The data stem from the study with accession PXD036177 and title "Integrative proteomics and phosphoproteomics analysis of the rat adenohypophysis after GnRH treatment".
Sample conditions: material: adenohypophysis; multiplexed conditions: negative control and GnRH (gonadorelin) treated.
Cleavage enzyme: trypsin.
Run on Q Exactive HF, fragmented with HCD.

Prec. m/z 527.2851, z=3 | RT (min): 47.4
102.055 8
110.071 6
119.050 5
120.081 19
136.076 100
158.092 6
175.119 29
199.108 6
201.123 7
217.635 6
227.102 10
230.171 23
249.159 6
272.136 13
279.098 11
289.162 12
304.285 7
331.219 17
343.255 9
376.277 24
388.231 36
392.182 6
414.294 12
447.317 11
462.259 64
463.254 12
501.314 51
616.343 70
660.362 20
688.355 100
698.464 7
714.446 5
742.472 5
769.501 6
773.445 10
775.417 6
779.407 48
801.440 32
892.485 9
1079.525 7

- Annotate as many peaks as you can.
  175.12: y(1)
289.16: y(2)
388.23: y(3)
501.31: y(4)
616.34: y(5)
779.41: y(6)
892.49: y(7)
331.22: b(1)
462.26: b(2)
688.36: b(4)
801.44: b(5)
1079.53: b(7)
158.09: y(1)-NH3
272.14: y(2)-NH3
660.36: a(4)
773.45: a(5)
199.11: PE-CO internal
227.10: PE internal
279.10: YD internal
392.18: LYD internal
102.06: E immonium
136.08: Y immonium
230.17: intact tag

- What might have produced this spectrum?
  (tmt)-TMPELYDLVNR [high]

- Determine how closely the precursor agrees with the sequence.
  The calculated m/z comes out at 527.2832, for an error of +3.5 ppm.

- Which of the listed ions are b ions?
  b1, b2, b4, b5 and b7.

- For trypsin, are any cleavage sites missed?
  No site was missed.